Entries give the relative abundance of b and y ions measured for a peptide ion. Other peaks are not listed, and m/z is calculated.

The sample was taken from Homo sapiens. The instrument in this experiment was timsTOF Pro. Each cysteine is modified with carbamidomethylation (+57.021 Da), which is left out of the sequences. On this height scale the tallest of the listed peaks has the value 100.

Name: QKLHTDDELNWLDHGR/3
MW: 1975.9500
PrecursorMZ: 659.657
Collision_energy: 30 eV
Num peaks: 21
369.1993 15 y(3)+
370.2449 41 b(3)+
392.1985 35 y(6)++
449.2199 53 y(7)++
484.2263 41 y(4)+
484.2276 100 b(8)++
597.3104 84 y(5)+
597.7911 14 b(10)++
608.3515 11 b(5)+
735.8340 24 y(12)++
783.3896 41 y(6)+
804.3635 31 y(13)++
804.8863 48 b(13)++
838.4053 22 b(7)+
897.4326 5 y(7)+
924.9530 17 y(15)++
1010.5167 18 y(8)+
1194.5750 12 b(10)+
1369.6132 50 y(11)+
1380.6543 31 b(11)+
1470.6608 5 y(12)+

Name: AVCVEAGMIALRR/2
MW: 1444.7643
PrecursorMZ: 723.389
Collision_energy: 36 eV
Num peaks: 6
331.1435 34 b(3)+
430.2119 43 b(4)+
515.3412 51 y(4)+
559.2545 100 b(5)+
887.5244 28 y(8)+
1275.6660 11 y(11)+

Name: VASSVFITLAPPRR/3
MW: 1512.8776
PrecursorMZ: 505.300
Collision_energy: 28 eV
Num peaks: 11
263.1664 56 y(4)++
298.6850 62 y(5)++
331.2201 59 y(2)+
525.3256 27 y(4)+
535.8271 100 y(9)++
585.3613 55 y(10)++
596.3627 54 y(5)+
672.3933 39 y(12)++
707.9119 12 y(13)++
709.4468 50 y(6)+
810.4944 21 y(7)+

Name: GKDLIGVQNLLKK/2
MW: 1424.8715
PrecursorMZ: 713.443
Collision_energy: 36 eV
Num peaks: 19
275.2078 48 y(2)+
301.1506 100 b(3)+
388.2918 30 y(3)+
414.2347 49 b(4)+
501.3759 71 y(4)+
527.3188 57 b(5)+
584.3402 19 b(6)+
615.4188 27 y(5)+
683.4086 52 b(7)+
743.4774 18 y(6)+
842.5458 17 y(7)+
899.5673 50 y(8)+
925.5101 39 b(9)+
1012.6514 39 y(9)+
1038.5942 18 b(10)+
1125.7354 35 y(10)+
1151.6783 45 b(11)+
1240.7623 17 y(11)+
1279.7732 60 b(12)+

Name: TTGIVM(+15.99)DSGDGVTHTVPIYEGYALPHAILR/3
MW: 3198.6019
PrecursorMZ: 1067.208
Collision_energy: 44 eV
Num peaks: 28
373.2082 47 b(4)+
472.2766 28 b(5)+
472.3242 10 y(4)+
555.8246 100 y(10)++
619.3120 25 b(6)+
620.3458 63 y(11)++
701.8775 78 y(12)++
706.4359 69 y(6)+
794.3696 60 b(16)++
806.9459 26 y(14)++
819.5200 13 y(7)+
878.3924 40 b(9)+
890.5571 27 y(8)+
899.4380 22 b(18)++
980.9697 31 b(19)++
1104.1022 73 y(20)++
1110.6418 24 y(10)+
1149.5093 24 b(12)+
1155.5333 64 b(22)++
1233.6425 30 y(23)++
1239.6844 34 y(11)+
1364.6498 47 b(26)++
1364.6736 52 y(25)++
1387.6158 39 b(14)+
1402.7478 63 y(12)+
1414.2078 39 y(26)++
1587.7319 12 b(16)+
1612.8846 65 y(14)+

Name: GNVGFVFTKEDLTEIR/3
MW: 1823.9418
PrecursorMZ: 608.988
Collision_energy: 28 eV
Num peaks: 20
288.2030 15 y(2)+
328.1616 38 b(4)+
475.2299 35 b(5)+
502.2746 43 y(8)++
518.2933 31 y(4)+
552.7984 46 y(9)++
626.3326 38 y(10)++
631.3774 31 y(5)+
675.8668 70 y(11)++
746.4043 25 y(6)+
749.4010 41 y(12)++
777.9117 100 y(13)++
822.4145 18 b(8)+
827.4460 23 y(14)++
875.4469 44 y(7)+
1003.5419 30 y(8)+
1104.5895 21 y(9)+
1194.5790 7 b(11)+
1251.6580 35 y(10)+
1307.6631 61 b(12)+

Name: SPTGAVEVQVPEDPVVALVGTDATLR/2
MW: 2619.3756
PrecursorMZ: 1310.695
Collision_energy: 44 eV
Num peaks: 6
642.3093 51 b(7)+
733.3839 60 y(7)+
968.5048 71 b(10)+
1115.6418 100 y(11)+
1309.6271 80 b(13)+
1652.8854 51 y(16)+